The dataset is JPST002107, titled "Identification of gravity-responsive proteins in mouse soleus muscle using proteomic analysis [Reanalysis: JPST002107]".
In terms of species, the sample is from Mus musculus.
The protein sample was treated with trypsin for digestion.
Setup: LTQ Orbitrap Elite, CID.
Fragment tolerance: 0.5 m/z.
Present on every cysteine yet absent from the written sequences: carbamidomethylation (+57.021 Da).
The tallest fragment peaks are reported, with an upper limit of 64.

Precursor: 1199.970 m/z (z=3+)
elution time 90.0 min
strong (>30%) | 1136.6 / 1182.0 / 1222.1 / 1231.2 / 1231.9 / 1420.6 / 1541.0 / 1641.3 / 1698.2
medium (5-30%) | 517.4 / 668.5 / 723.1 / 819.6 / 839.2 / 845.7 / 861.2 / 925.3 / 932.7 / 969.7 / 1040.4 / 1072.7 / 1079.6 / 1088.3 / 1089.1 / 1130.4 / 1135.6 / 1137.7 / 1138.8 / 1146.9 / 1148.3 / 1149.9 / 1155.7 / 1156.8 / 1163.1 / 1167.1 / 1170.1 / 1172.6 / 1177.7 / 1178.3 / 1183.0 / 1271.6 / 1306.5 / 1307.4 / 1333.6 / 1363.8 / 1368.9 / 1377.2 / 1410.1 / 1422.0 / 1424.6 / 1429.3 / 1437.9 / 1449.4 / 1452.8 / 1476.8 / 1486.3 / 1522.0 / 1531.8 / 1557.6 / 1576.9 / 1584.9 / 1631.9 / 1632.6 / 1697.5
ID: LIASVADDEAAVPNN(deam)KITVVGVGQVGM(ox)ACAISILGK (confidence 0.45); LIASVADDEAAVPN(deam)NKITVVGVGQVGM(ox)ACAISILGK (confidence 0.40)
Interpreted peaks (best match): {"y5": 517.4, "y9": 932.7, "b21^2": 1040.4, "y10": 1079.6, "y11": 1136.6, "b12": 1155.7, "b12 M+1": 1156.8, "b24^2": 1182.0, "y24^2": 1222.1, "b25^2": 1231.9, "y25^2": 1271.6, "y13": 1363.8, "y14": 1420.6, "b29^2": 1449.4, "b31^2": 1541.0, "y16": 1576.9, "b32^2": 1584.9, "b33-H2O^2": 1632.6, "b33^2": 1641.3, "b34^2": 1698.2}